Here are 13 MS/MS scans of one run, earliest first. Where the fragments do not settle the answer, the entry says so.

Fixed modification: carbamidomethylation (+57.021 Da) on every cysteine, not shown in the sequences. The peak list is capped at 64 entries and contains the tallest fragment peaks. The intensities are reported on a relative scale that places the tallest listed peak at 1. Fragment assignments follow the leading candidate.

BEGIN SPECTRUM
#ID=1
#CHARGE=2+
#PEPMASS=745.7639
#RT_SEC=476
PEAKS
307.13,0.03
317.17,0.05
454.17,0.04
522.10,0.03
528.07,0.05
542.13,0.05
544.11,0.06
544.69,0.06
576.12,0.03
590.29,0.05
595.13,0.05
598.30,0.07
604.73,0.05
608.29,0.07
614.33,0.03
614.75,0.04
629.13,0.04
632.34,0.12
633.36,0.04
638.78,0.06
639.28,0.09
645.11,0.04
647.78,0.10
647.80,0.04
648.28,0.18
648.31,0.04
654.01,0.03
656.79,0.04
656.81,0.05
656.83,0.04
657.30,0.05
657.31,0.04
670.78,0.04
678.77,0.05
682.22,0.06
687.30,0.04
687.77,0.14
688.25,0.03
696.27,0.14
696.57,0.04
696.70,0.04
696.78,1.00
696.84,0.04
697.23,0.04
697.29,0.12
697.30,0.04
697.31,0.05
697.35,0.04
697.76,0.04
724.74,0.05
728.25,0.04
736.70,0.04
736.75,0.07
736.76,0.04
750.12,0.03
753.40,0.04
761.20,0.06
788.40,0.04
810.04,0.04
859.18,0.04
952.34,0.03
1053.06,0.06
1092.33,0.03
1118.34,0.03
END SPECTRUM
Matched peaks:
- 632.34: y5
- 859.18: b6
- 614.33: y5-H2O
- 788.40: y7-H3PO4
- 761.20: b6-H3PO4
- 1118.34: b9-H3PO4
- 696.78: precursor-H3PO4 2+
- 736.75: precursor-H2O 2+
Peptide candidates:
1. S(+79.97)RS(+79.97)NSS(+79.97)PEMKK, uncertain, 60%
2. S(+79.97)RS(+79.97)NS(+79.97)SPEMKK, outside chance, 10%
3. another sequence or form, outside chance, 30%
These differ only in where the modification sits.

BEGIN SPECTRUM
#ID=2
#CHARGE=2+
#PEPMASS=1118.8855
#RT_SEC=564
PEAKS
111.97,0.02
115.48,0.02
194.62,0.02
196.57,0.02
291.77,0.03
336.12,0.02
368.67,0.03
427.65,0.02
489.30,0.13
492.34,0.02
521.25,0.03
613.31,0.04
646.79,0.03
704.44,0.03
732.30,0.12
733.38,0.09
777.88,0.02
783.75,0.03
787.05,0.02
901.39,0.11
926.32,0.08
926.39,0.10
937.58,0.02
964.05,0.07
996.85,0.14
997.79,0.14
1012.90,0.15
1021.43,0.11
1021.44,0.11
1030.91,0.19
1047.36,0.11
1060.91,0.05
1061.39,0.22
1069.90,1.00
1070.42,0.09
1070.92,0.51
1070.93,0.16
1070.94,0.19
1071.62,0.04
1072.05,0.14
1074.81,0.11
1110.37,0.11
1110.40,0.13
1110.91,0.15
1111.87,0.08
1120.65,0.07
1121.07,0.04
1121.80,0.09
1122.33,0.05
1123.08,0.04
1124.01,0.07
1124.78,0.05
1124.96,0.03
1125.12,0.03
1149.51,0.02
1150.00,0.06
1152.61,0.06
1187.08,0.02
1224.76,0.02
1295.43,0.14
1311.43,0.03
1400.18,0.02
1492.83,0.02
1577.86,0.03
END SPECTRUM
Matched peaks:
- 489.30: y4
- 733.38: y6
- 1311.43: y10
- 926.32: b8
- 996.85: b17-H3PO4 2+
- 1069.90: precursor-H3PO4 2+
- 1110.37: precursor-NH3 2+
Peptide candidates:
1. S(+79.97)GKNSQEDS(+79.97)EDS(+79.97)EDKDVK, outside chance, 35%
2. another sequence or form, favoured, 65%

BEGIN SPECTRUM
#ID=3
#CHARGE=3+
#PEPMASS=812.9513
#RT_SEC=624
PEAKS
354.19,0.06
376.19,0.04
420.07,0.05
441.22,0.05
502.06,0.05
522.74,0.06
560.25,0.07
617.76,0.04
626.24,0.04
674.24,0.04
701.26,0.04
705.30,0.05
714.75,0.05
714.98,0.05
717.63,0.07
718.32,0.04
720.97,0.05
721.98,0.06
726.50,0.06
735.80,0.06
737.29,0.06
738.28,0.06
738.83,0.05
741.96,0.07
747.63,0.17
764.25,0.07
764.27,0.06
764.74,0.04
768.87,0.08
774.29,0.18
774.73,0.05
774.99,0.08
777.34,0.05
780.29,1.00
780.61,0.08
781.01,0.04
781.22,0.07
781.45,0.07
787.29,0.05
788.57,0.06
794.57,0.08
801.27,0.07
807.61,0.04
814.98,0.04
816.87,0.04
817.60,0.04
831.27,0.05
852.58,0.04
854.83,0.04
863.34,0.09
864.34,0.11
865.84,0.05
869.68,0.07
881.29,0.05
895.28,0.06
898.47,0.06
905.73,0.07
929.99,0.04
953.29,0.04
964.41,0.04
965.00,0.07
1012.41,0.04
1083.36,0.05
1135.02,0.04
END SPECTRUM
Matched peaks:
- 777.34: y7
- 560.25: y10 2+
- 617.76: y11 2+
- 701.26: y12 2+
- 787.29: y14 2+
- 895.28: b15 2+
- 522.74: y9-H2O 2+
- 354.19: b3-H3PO4
- 441.22: b4-H3PO4
- 780.29: precursor-H3PO4 3+
Peptide candidates:
1. RQS(+79.97)SS(+79.97)SAGDS(+79.97)DGEREDSAAER, outside chance, 20%
2. RQS(+79.97)SSS(+79.97)AGDS(+79.97)DGEREDSAAER, outside chance, 20%
3. RQSS(+79.97)S(+79.97)SAGDS(+79.97)DGEREDSAAER, outside chance, 15%
4. RQSS(+79.97)SS(+79.97)AGDS(+79.97)DGEREDSAAER, outside chance, 10%
5. another sequence or form, outside chance, 35%
These differ only in where the modification sits.

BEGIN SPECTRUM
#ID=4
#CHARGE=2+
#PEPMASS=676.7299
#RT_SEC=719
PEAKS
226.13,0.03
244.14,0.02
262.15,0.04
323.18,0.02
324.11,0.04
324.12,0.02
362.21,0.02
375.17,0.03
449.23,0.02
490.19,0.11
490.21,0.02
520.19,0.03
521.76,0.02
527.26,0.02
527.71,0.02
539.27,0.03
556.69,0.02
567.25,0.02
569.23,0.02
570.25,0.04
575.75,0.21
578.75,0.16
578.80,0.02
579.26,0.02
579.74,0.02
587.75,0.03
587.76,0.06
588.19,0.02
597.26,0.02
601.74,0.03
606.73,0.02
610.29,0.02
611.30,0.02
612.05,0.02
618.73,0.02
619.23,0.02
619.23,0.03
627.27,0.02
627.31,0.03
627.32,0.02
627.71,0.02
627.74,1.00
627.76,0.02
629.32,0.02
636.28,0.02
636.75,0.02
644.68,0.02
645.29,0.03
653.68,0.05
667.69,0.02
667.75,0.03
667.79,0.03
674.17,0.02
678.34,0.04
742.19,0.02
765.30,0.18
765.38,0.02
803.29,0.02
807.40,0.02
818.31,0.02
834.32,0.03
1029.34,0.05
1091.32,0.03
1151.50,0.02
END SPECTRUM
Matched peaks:
- 262.15: y2
- 765.30: y5
- 1029.34: y7
- 324.11: b2
- 1091.32: b7
- 244.14: y2-H2O
- 834.32: y6-H3PO4
- 226.13: b2-H3PO4
- 323.18: b3-H3PO4
- 490.19: b4-H3PO4
- 627.74: precursor-H3PO4 2+
Peptide candidates:
1. RS(+79.97)PS(+79.97)PY(+79.97)YSR, uncertain, 45%
2. RS(+79.97)PS(+79.97)PYY(+79.97)SR, uncertain, 45%
These differ only in where the modification sits.

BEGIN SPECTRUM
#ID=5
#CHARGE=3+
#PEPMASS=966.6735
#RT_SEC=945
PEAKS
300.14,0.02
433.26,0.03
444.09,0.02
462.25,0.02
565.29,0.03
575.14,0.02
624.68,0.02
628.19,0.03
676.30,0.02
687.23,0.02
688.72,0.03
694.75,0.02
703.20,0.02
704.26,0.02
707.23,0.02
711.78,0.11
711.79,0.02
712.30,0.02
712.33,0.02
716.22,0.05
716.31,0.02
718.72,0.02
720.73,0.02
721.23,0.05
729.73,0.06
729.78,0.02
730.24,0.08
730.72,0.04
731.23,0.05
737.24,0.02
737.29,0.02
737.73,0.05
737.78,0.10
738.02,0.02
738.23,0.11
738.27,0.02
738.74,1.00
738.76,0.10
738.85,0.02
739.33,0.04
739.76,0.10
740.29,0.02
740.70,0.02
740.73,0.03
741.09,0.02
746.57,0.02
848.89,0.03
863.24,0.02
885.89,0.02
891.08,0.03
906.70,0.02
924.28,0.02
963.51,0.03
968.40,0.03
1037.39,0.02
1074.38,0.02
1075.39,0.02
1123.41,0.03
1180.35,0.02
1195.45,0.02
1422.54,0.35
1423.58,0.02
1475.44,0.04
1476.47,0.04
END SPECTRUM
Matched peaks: nothing assigned
Peptide candidates: unassigned

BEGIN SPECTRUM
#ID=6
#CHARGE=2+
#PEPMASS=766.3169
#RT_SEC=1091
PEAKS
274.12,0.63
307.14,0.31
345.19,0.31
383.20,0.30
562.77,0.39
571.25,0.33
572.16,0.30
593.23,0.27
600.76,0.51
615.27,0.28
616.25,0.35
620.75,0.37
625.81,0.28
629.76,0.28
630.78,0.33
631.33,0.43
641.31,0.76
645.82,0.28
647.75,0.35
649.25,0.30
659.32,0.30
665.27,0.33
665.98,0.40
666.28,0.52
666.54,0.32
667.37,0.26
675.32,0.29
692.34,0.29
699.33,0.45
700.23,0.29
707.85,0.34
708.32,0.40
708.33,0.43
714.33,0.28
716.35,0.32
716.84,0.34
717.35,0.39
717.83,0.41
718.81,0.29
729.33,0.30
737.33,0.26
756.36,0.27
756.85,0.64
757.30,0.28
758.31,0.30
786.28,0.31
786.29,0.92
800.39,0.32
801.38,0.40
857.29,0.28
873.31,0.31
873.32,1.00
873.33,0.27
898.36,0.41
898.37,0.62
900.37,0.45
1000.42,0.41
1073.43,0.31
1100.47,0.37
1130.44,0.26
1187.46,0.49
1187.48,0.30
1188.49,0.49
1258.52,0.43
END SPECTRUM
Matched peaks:
- 307.14: y2
- 786.29: y7
- 873.32: y8
- 1073.43: y10
- 1130.44: y11
- 1187.48: y12
- 1258.52: y13
- 629.76: y13 2+
- 665.27: y14 2+
- 274.12: b3
- 659.32: b8
- 620.75: y13-H2O 2+
- 641.31: b8-H2O
- 631.33: a8
- 757.30: precursor-H2O 2+
Peptide candidates:
1. MAAAGGTVSGPS(+79.97)SACK, uncertain, 55%
2. MAAAGGTVSGPSS(+79.97)ACK, outside chance, 35%
3. MAAAGGTVS(+79.97)GPSSACK, outside chance, 10%
These differ only in where the modification sits.

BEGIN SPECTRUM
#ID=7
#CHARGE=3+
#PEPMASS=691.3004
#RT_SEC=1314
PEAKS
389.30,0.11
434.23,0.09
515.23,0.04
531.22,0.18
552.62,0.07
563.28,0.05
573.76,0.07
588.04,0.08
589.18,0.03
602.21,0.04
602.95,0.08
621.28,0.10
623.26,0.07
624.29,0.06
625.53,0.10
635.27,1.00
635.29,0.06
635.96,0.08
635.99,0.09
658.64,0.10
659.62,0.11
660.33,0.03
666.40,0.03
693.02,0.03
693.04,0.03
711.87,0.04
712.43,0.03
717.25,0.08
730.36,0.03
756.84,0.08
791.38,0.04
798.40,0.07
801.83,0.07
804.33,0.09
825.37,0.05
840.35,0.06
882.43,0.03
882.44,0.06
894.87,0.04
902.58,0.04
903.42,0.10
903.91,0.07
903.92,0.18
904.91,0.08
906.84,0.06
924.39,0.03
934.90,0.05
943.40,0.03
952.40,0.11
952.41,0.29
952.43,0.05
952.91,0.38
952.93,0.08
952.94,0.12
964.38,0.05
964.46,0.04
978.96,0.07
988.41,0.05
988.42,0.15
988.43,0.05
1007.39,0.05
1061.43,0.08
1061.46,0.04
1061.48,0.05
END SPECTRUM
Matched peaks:
- 434.23: y4
- 563.28: y5
- 660.33: y6
- 964.38: y8
- 1061.43: y9
- 531.22: y9 2+
- 952.41: y17 2+
- 635.27: y17 3+
- 882.43: b9
- 894.87: y16-H2O 2+
- 903.42: y17-H3PO4 2+
- 943.40: y17-H2O 2+
- 658.64: precursor-H3PO4 3+
- 903.92: y17-H3PO4 2+ M+1
- 952.91: y17 2+ M+1
Peptide candidates:
1. PAPEASSLEEPHS(+79.97)PETGEK, probable, 85%
2. another sequence or form, outside chance, 15%

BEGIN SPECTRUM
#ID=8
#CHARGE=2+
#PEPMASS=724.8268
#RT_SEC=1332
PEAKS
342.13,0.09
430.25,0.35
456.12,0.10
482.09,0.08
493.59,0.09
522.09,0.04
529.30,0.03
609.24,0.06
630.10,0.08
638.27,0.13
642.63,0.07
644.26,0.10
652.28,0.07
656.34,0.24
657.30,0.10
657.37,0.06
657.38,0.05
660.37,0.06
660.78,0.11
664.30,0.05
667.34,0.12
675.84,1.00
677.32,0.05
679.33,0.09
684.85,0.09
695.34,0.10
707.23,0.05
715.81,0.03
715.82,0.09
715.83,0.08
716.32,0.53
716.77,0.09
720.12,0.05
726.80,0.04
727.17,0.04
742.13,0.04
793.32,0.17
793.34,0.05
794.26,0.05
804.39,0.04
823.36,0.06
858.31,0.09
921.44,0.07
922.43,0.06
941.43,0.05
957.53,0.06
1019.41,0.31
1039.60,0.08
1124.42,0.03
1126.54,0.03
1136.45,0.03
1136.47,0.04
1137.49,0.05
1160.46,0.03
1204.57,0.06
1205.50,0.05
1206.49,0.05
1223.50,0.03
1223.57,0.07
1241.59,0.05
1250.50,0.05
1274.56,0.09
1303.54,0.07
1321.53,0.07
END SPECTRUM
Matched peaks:
- 430.25: y3
- 656.34: y5
- 1136.47: y9
- 1223.50: y10
- 660.78: y11 2+
- 793.32: b7
- 1019.41: b9
- 941.43: y8-H3PO4
- 1205.50: y10-H2O
- 1206.49: y10-NH3
- 1303.54: y11-NH3
- 695.34: b7-H3PO4
- 921.44: b9-H3PO4
- 1204.57: b11-H3PO4
- 675.84: precursor-H3PO4 2+
- 715.82: precursor-H2O 2+
- 716.32: precursor-NH3 2+
- 707.23: internal PSES(+79.97)PE
Peptide candidates:
1. KPSPSES(+79.97)PEPWK, uncertain, 60%
2. KPSPS(+79.97)ESPEPWK, outside chance, 35%
These differ only in where the modification sits.

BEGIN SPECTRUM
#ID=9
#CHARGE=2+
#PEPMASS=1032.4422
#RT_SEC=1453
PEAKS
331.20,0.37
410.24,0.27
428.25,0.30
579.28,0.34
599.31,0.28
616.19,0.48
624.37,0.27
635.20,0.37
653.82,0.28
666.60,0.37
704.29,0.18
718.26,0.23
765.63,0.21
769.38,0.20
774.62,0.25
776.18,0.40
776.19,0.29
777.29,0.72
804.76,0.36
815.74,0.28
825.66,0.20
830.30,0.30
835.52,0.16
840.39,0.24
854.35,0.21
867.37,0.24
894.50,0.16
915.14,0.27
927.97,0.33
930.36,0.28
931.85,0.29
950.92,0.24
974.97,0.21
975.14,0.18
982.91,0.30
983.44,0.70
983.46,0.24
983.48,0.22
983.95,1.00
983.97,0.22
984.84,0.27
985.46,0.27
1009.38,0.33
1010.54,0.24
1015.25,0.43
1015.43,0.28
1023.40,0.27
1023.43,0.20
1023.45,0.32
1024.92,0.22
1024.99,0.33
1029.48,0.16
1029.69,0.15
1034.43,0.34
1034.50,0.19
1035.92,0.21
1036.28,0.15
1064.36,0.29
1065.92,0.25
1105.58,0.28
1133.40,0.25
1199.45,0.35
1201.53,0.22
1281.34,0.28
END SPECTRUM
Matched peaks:
- 331.20: y3
- 428.25: y4
- 624.37: y6
- 410.24: y4-H2O
- 983.48: y9-H2O
- 983.44: precursor-H3PO4 2+
- 1023.43: precursor-H2O 2+
- 983.95: precursor-H3PO4 2+ M+1
Peptide candidates:
1. S(+79.97)RSQSRS(+79.97)NS(+79.97)PLPVPPSK, outside chance, 10%
2. S(+79.97)RSQS(+79.97)RSNS(+79.97)PLPVPPSK, outside chance, 10%
3. S(+79.97)RS(+79.97)QSRSNS(+79.97)PLPVPPSK, outside chance, 10%
4. SRS(+79.97)QSRS(+79.97)NS(+79.97)PLPVPPSK, outside chance, 5%
5. another sequence or form, favoured, 65%
These differ only in where the modification sits.

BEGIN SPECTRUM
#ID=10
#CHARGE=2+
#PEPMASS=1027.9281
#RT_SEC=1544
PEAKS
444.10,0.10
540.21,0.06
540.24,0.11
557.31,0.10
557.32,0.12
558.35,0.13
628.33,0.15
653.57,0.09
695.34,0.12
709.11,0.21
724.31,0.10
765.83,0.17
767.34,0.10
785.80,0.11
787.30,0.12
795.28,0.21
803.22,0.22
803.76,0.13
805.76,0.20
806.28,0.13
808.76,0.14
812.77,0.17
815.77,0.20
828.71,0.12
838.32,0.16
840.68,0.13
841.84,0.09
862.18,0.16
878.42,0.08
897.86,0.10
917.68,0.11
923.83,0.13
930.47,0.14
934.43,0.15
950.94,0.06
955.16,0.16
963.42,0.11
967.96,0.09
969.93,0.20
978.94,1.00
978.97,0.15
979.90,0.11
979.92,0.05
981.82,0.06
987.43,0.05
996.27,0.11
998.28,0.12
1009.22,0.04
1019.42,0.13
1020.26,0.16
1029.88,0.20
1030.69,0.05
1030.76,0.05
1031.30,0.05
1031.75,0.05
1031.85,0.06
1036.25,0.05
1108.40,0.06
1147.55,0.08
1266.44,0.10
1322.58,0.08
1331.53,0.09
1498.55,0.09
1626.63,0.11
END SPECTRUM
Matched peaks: nothing assigned
Peptide candidates: no peptide assigned

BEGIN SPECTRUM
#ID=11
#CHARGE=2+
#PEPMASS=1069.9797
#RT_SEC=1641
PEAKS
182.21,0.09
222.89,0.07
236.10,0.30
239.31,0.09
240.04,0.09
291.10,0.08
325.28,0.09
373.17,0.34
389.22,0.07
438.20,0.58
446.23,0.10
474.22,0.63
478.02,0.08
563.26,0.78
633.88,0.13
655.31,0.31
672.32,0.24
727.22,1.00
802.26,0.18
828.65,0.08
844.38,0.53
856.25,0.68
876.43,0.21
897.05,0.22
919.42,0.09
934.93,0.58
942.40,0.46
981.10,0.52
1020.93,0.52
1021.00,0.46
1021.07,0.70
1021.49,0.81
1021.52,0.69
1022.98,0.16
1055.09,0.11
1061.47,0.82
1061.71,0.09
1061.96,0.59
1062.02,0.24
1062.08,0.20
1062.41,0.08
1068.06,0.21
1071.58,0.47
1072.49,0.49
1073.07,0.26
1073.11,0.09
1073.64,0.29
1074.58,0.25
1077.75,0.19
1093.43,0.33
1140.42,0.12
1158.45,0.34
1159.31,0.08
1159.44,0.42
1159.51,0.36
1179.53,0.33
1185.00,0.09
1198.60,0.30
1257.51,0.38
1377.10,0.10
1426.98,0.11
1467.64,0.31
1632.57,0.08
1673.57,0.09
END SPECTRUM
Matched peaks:
- 446.23: y4
- 1158.45: y11
- 1257.51: y12
- 1467.64: y14
- 373.17: b4
- 474.22: b5
- 672.32: b7
- 844.38: y9-H3PO4
- 1140.42: y11-H2O
- 1159.51: y12-H3PO4
- 1021.00: precursor-H3PO4 2+
- 1061.47: precursor-NH3 2+
- 1021.49: precursor-H3PO4 2+ M+1
Peptide candidates:
1. PSSTTPTPLVSETGGNS(+79.97)PSDK, uncertain, 45%
2. PSSTTPTPLVSETGGNSPS(+79.97)DK, outside chance, 10%
3. another sequence or form, uncertain, 45%
These differ only in where the modification sits.

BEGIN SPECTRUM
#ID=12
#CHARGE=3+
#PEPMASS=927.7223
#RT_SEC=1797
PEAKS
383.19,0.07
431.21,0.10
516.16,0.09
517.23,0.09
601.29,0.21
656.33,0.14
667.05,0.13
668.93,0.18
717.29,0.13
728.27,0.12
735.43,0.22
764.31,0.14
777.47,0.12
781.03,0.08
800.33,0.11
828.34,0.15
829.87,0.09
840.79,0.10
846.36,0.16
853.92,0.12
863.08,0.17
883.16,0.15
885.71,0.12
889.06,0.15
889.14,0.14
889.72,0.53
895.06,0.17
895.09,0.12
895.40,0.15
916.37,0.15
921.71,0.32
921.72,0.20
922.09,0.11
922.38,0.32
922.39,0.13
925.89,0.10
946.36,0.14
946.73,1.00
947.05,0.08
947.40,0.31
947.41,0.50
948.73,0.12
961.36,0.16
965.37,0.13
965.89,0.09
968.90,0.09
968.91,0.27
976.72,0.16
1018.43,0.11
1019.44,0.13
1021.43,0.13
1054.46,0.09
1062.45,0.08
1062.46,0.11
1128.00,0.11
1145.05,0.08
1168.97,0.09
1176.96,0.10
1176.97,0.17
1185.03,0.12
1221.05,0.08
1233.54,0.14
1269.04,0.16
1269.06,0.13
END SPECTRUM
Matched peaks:
- 968.91: y17 2+
- 1018.43: y18 2+
- 1176.97: y21 2+
- 1233.54: y22 2+
- 1269.04: y23 2+
- 846.36: y23 3+
- 1019.44: b10
- 656.33: y12-H3PO4 2+
- 916.37: y16-H2O 2+
- 1128.00: y21-H3PO4 2+
- 728.27: b7-H2O
- 895.06: precursor-H3PO4 3+
- 921.72: precursor-H2O 3+
Peptide candidates:
1. EDALDDSVSSSS(+79.97)VHAS(+79.97)PLASS(+79.97)PVRK, outside chance, 10%
2. EDALDDSVSSS(+79.97)SVHAS(+79.97)PLASS(+79.97)PVRK, outside chance, 5%
3. EDALDDSVSS(+79.97)SSVHAS(+79.97)PLASS(+79.97)PVRK, outside chance, 5%
4. EDALDDSVS(+79.97)SSSVHAS(+79.97)PLASS(+79.97)PVRK, outside chance, 5%
5. another sequence or form, favoured, 75%
These differ only in where the modification sits.

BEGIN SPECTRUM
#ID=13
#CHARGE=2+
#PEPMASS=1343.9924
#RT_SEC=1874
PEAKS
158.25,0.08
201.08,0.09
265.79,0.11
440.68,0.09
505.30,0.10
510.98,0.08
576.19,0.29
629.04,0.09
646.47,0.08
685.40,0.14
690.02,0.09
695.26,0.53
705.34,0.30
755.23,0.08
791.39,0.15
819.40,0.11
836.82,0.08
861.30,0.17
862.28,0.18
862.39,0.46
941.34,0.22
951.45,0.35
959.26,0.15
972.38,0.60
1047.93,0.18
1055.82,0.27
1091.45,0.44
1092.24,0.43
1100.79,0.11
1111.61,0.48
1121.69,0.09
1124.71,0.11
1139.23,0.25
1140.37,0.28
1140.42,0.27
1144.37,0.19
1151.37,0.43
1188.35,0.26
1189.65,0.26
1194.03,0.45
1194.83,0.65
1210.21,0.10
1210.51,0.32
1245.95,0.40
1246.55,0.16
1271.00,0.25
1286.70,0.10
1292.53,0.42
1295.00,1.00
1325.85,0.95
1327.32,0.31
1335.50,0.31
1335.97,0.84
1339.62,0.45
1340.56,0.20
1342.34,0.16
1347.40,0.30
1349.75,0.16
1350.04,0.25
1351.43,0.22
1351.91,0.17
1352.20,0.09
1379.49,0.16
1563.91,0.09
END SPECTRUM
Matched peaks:
- 705.34: y6
- 819.40: y7
- 1210.51: y10
- 576.19: b4
- 959.26: b7
- 1379.49: b11-H3PO4
- 1295.00: precursor-H3PO4 2+
- 1335.50: precursor-NH3 2+
Peptide candidates:
1. KLS(+79.97)S(+79.97)SS(+79.97)EPYEEDEFNDDQSIK, outside chance, 10%
2. KLSS(+79.97)S(+79.97)S(+79.97)EPYEEDEFNDDQSIK, outside chance, 10%
3. KLS(+79.97)SS(+79.97)S(+79.97)EPYEEDEFNDDQSIK, outside chance, 10%
4. KLS(+79.97)S(+79.97)S(+79.97)SEPYEEDEFNDDQSIK, outside chance, 5%
5. another sequence or form, favoured, 65%
These differ only in where the modification sits.

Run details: Sample: Homo sapiens. Recorded for this sample: strain: HEK293T; material: cell lysate; extract: TiO2 phosphopeptide enrichment. Digestion of the proteins employed trypsin.